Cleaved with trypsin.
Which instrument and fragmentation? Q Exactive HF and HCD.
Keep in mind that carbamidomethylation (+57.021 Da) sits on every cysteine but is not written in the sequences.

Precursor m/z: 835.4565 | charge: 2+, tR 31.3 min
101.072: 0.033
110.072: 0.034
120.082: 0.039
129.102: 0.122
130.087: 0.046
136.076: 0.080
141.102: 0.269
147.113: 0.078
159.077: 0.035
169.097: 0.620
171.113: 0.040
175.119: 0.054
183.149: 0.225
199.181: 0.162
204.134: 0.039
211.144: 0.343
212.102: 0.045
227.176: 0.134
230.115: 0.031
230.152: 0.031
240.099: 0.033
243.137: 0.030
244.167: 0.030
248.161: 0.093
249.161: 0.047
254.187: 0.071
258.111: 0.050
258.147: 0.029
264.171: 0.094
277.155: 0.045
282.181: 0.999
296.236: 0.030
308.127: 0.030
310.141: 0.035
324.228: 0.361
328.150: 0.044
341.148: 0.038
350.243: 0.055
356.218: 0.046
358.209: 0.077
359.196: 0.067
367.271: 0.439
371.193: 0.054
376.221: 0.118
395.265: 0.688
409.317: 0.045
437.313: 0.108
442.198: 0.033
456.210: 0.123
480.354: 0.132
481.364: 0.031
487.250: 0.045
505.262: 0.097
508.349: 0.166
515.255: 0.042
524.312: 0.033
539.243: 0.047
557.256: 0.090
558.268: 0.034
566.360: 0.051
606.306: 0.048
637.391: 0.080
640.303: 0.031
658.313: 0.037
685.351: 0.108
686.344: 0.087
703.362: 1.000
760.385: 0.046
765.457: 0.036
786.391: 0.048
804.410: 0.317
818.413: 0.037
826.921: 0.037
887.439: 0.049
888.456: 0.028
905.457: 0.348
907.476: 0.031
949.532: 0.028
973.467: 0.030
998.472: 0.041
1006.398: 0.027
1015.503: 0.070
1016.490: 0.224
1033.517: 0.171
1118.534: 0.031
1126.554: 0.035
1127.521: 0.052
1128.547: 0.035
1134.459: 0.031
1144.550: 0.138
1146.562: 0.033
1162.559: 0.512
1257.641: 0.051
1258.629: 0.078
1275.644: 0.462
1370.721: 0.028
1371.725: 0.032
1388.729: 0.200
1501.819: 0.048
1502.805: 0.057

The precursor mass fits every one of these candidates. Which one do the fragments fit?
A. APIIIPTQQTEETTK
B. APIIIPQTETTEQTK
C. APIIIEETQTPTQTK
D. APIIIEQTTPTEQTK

APIIIEQTTPTEQTK, labeled D. Matched ions (b and y): 10 for A, 13 for B, 13 for C and 19 for D.

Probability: 0.99
Peak identities:
147.113	y1+
248.161	y2+
376.221	y3+
505.262	y4+
606.306	y5+
703.362	y6+
804.410	y7+
905.457	y8+
1033.517	y9+
1162.559	y10+
1275.644	y11+
1388.729	y12+
1501.819	y13+
169.097	b2+
282.181	b3+
395.265	b4+
508.349	b5+
637.391	b6+
765.457	b7+
129.102	y1-H2O+
130.087	y1-NH3+
230.152	y2-H2O+
358.209	y3-H2O+
359.196	y3-NH3+
487.250	y4-H2O+
685.351	y6-H2O+
1015.503	y9-H2O+
1016.490	y9-NH3+
1144.550	y10-H2O+
1257.641	y11-H2O+
1370.721	y12-H2O+
264.171	b3-H2O+
949.532	b9-H2O+
141.102	a2+
254.187	a3+
367.271	a4+
480.354	a5+
183.149	internal PI-CO
199.181	internal II-CO
211.144	internal PI
212.102	internal QT-H2O
227.176	internal II
230.115	internal QT
240.099	internal EQ-H2O
258.111	internal EQ
310.141	internal PTE-H2O
324.228	internal PII
328.150	internal PTE
356.218	internal IIE
371.193	internal IEQ
437.313	internal PIII
456.210	internal PTEQ
557.256	internal PTEQT
101.072	immonium Q
1371.725	y12-H2O+ isotope